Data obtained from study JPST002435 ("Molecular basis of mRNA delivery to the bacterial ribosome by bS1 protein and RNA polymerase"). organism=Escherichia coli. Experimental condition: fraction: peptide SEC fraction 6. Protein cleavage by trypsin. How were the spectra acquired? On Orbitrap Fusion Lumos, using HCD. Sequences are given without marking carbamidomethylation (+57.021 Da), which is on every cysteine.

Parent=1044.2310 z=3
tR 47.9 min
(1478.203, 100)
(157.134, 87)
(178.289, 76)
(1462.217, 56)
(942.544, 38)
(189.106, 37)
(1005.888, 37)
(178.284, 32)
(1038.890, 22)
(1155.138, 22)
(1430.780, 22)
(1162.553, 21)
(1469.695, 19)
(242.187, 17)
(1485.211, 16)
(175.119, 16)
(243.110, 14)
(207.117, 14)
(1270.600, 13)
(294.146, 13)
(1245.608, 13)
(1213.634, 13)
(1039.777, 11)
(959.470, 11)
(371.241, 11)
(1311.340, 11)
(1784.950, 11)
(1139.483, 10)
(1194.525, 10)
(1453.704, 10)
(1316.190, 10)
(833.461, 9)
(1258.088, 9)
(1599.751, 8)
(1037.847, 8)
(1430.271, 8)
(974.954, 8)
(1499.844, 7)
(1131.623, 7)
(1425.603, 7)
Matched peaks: y1 at 175.119, y28+++ at 1005.888, b21++ at 1131.623, y22++ at 1155.138, y25-H2O++ at 1316.190, y27++ at 1430.271, y27++ isotope at 1430.780
Possible identities:
1) DRPLPQDLVVFGEVGLAGEIRPVPSGQER (possible, 60%)